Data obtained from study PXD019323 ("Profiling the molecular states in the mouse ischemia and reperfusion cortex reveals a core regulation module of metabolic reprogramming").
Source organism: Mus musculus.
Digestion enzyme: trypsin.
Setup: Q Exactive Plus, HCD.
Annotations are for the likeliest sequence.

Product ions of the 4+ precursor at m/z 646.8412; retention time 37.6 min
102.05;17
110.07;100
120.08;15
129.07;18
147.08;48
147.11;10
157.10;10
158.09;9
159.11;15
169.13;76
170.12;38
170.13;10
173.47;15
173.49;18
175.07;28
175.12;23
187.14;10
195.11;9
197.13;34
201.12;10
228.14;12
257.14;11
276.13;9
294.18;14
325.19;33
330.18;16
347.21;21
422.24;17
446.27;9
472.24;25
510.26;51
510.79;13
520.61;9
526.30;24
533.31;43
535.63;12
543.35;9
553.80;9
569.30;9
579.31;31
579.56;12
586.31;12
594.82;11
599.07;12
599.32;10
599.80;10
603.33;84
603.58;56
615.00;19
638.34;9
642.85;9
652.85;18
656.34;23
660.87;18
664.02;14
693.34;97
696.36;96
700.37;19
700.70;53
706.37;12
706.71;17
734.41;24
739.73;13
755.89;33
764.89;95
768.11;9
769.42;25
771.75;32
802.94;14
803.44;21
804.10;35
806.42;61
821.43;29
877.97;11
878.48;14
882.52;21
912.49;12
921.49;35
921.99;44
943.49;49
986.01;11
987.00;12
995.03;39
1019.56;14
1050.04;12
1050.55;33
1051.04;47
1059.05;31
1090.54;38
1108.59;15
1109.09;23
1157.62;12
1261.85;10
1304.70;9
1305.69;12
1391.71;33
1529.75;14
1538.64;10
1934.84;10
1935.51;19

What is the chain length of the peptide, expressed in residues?
22 amino acid residues.

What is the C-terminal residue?
Arginine [R].

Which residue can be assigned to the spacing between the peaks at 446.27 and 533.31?
The interval measures 87.04 and matches serine (S), residue mass 87.03.

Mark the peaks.
175.12 is y1 +R | 347.21 is y3 +AT | 446.27 is y4 +V | 533.31 is y5 +S | 693.34 is y6 +C[Carbamidomethyl] | 806.42 is y7 +L | 472.24 is y8++ +H | 1090.54 is y9 +F | 1304.70 is y10 +K[hydroxyisobutyryl] | 652.85 is y10++ | 1391.71 is y11 +S | 696.36 is y11++ | 764.89 is y12++ +H | 510.26 is y12+++ | 877.97 is y14++ +LL | 921.49 is y15++ +S | 995.03 is y16++ +F | 1059.05 is y17++ +Q | 706.37 is y17+++ | 1108.59 is y18++ +V | 771.75 is y19+++ +P | 804.10 is y20+++ +P | 603.33 is y20++++ | 175.07 is b2 +SS | 943.49 is b9 | 821.43 is b14++ | 158.09 is y1-NH3 | 330.18 is y3-NH3 | 755.89 is y12-H2O++ | 912.49 is y15-H2O++ | 986.01 is y16-H2O++ | 1050.04 is y17-H2O++ | 1050.55 is y17-NH3++ | 147.08 is a2 | 169.13 is PV-CO internal | 195.11 is PP internal | 197.13 is PV internal | 201.12 is SL internal | 228.14 is VQ internal | 276.13 is QF internal | 294.18 is PPV internal | 325.19 is PVQ internal | 422.24 is PPVQ internal | 110.07 is imm(H) | 120.08 is imm(F) | 603.58 is y20++++ M+1 | 706.71 is y17+++ M+1 | 878.48 is y14++ M+1 | 921.99 is y15++ M+1 | 1109.09 is y18++ M+1

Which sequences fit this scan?
SSPPVQFSLLHSK[hydroxyisobutyryl]FHLC[Carbamidomethyl]SVATR - 90%